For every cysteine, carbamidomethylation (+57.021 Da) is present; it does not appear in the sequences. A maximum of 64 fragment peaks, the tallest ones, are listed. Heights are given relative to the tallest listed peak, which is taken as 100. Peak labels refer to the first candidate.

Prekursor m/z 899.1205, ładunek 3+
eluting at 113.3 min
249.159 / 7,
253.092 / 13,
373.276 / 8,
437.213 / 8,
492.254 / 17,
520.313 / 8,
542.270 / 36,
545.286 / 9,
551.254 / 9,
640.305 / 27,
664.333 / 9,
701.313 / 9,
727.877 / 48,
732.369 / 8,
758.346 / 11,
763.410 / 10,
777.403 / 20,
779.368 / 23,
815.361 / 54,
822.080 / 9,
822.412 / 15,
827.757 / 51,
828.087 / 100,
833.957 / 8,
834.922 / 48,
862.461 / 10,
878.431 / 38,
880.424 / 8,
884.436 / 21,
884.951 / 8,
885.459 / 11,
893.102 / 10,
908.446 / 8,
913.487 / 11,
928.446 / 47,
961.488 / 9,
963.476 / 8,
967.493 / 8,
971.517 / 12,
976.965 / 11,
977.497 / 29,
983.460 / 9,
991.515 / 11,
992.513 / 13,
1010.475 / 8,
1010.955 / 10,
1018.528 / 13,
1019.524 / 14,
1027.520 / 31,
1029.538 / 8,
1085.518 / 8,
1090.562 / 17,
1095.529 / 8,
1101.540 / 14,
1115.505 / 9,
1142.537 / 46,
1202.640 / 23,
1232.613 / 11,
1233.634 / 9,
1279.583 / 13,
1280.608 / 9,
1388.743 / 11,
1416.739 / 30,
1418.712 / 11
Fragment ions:
542.270 y(4)
758.346 y(6)
815.361 y(7)
928.446 y(8)
1027.520 y(9)
1142.537 y(10)
1279.583 y(11)
640.305 y(11)++
732.369 y(13)++
827.757 y(21)+++
1232.613 b(10)
1416.739 b(12)
777.403 b(13)++
834.922 b(14)++
1010.475 y(9)-NH3
893.102 precursor-H2O+++
437.213 internal-DALH
828.087 y(21)+++ M+1
Peptide matches:
* VDPYLRPLYDALHDVLGTDHTER, probability 90%
Modifications: none
Elemental formula: C120H183N33O38
Bonds covered: 9 of 22
Organism: Bacillus atrophaeus
Measured neutral mass: 2694.340 Da
Residues whose order the peaks leave open: V1-D2, P3-D10, A11-L12, T18-D19, H20-R23

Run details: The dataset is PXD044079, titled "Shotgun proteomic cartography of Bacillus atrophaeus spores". Sample from Bacillus atrophaeus ATCC 9372. The sample: strain: ATCC 9372; material: spores; extract: SDS-PAGE single band, trypsin digest. Digestion was done with trypsin. Instrument | Q Exactive HF.